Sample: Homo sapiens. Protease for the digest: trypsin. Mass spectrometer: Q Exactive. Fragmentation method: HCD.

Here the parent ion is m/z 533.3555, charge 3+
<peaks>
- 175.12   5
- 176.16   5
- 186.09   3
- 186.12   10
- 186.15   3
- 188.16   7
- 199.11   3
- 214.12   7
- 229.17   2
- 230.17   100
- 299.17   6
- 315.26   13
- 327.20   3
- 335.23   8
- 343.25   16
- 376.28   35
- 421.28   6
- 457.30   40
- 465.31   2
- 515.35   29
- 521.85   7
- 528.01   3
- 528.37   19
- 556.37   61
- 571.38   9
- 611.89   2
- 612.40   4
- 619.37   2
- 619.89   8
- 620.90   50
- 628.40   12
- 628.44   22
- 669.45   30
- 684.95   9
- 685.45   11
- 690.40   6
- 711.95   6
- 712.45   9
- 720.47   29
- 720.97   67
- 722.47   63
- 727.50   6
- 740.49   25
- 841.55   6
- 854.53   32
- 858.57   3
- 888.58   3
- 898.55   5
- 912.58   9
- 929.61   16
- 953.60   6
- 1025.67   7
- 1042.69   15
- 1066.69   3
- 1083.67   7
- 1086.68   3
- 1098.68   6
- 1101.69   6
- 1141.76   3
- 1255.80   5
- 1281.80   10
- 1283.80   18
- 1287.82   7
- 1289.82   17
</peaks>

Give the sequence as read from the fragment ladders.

The precursor, m/z 533.3555 with charge state 3+, has neutral mass 1597.045 Da.

y series, reading in from the C-terminus, initial value water plus a proton (19.018):
y1 376.28: +357.26 = K(+229.16)
y ion 858.57: +482.29 = an open gap
y ion 929.61: +71.04 = A
y ion 1042.69: +113.08 = L/I
y ion 1141.76: +99.07 = V
y ion 1255.80: +114.04 = N
Remainder from the last y ion to MH+: 342.25 = L/I with the terminal +229.16

Take a proton (1.007) as the start and read the b series from the N-terminus:
b1 343.25: +342.24 = L/I with the terminal +229.16
b2 457.30: +114.05 = N
b3 556.37: +99.07 = V
b4 669.45: +113.08 = L/I
b5 740.49: +71.04 = A
b6 854.53: +114.04 = N
b7 953.60: +99.07 = V
b8 1066.69: +113.09 = L/I
Remainder from the last b ion to MH+ minus water: 513.35 = a gap, perhaps K(+229.16) + R

The complement of y 376.28 lies 156.09 from b 1066.69: R

[+229.1629]-LNVLANVIRK[+229.1629] is the matched peptide, and its calculated mass is 1597.044 Da. These steps cannot tell L from I.

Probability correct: 99%
Marked peaks:
- internal AN, 186.09
- internal NV-CO, 186.12
- internal NV, 214.12
- whole tag, 230.17
- internal LAN, 299.17
- a1, 315.26
- internal NVL, 327.20
- b1, 343.25
- y1, 376.28
- y5-NH3++, 421.28
- b2, 457.30
- y6++, 465.31
- y2-NH3, 515.35
- y7++, 521.85
- a3, 528.37
- b3, 556.37
- y8++, 571.38
- b9++, 611.89
- y9-NH3++, 619.89
- y9++, 628.40
- y3-NH3, 628.44
- b4, 669.45
- b5-H2O, 722.47
- y4-NH3, 727.50
- b5, 740.49
- y5-NH3, 841.55
- b6, 854.53
- y5, 858.57
- y6-NH3, 912.58
- y6, 929.61
- b7, 953.60
- y7-NH3, 1025.67
- y7, 1042.69
- b8, 1066.69
- y8, 1141.76
- y9, 1255.80